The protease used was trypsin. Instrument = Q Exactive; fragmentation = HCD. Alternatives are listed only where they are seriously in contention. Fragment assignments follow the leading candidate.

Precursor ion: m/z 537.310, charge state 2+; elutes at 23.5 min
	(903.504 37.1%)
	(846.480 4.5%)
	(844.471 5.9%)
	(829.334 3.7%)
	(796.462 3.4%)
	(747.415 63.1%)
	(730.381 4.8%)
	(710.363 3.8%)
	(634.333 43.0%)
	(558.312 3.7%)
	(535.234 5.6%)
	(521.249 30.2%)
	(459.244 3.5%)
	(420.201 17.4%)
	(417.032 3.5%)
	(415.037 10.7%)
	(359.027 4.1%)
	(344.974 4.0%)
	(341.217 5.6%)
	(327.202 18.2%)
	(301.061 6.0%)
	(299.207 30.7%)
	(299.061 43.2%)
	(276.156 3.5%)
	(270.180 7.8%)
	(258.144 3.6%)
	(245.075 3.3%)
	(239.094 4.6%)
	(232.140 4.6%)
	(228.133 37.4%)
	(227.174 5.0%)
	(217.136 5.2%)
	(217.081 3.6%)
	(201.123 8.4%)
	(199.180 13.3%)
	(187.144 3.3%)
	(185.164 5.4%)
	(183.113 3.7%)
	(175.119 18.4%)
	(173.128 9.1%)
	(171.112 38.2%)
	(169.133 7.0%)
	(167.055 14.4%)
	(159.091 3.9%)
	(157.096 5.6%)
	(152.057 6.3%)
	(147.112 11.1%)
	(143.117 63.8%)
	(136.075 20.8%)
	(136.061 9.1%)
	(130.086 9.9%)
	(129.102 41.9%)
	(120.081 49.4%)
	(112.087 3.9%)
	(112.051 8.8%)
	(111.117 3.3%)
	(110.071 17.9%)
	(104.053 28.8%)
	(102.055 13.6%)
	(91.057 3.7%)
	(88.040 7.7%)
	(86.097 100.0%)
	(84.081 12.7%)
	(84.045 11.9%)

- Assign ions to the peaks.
    175.119 y1
  232.140 y2
  420.201 y4
  521.249 y5
  634.333 y6
  747.415 y7
  846.480 y8
  903.504 y9
  171.112 b2
  228.133 b3
  327.202 b4
  143.117 a2
  299.207 a4
  129.102 VG-CO internal
  157.096 VG internal
  199.180 IL-CO internal
  227.174 IL internal
  270.180 GVI internal
  86.097 imm. L/I
  104.053 imm. M
  112.087 imm. R-NH3

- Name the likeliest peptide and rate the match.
  * AVGVILTGMGR: 99%

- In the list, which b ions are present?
  b2, b3 and b4.